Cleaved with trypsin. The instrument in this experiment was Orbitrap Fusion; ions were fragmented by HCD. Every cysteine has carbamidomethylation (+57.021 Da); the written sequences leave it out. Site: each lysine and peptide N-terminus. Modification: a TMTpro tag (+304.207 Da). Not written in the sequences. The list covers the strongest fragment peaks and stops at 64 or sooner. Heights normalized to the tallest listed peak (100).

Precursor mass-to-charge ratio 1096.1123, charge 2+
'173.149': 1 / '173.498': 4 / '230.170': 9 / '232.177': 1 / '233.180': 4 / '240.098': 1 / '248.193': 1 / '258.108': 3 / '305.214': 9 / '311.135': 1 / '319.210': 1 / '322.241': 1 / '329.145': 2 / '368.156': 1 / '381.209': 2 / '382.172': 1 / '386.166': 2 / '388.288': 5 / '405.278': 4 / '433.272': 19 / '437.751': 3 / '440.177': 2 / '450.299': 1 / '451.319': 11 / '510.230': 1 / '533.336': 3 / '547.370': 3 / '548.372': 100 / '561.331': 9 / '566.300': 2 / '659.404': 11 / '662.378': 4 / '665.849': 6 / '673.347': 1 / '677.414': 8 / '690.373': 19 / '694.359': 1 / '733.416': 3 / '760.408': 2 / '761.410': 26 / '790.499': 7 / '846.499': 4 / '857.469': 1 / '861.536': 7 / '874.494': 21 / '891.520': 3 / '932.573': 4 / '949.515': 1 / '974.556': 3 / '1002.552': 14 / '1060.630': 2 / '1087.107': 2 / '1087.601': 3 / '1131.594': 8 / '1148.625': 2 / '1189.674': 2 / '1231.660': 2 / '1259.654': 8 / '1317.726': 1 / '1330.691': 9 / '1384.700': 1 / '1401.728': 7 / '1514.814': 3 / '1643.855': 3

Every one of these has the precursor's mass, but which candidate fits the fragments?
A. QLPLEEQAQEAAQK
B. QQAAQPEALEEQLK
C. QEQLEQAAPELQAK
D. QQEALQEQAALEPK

Answer: D
Matched b and y ion counts: 2 for A, 3 for B, 5 for C and 21 for D.

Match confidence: 99%
Fragment assignments: 451.32 y1 +K, 548.37 y2 +P, 677.41 y3 +E, 790.50 y4 +L, 861.54 y5 +A, 932.57 y6 +A, 1060.63 y7 +Q, 1189.67 y8 +E, 1317.73 y9 +Q, 433.27 b1 +Q, 561.33 b2 +Q, 690.37 b3 +E, 761.41 b4 +A, 874.49 b5 +L, 1002.55 b6 +Q, 1131.59 b7 +E, 1259.65 b8 +Q, 1330.69 b9 +A, 1401.73 b10 +A, 1514.81 b11 +L, 1643.86 b12 +E, 659.40 y3-H2O, 673.35 b3-NH3, 857.47 b5-NH3, 1384.70 b10-NH3, 405.28 a1, 533.34 a2, 662.38 a3, 733.42 a4, 846.50 a5, 974.56 a6, 1231.66 a8, 1087.11 precursor-H2O++, 1087.60 precursor-NH3++, 240.10 internal QE-H2O, 258.11 internal QE, 311.14 internal QEA-H2O, 329.15 internal QEA, 368.16 internal QEQ-H2O, 386.17 internal QEQ, 305.21 intact tag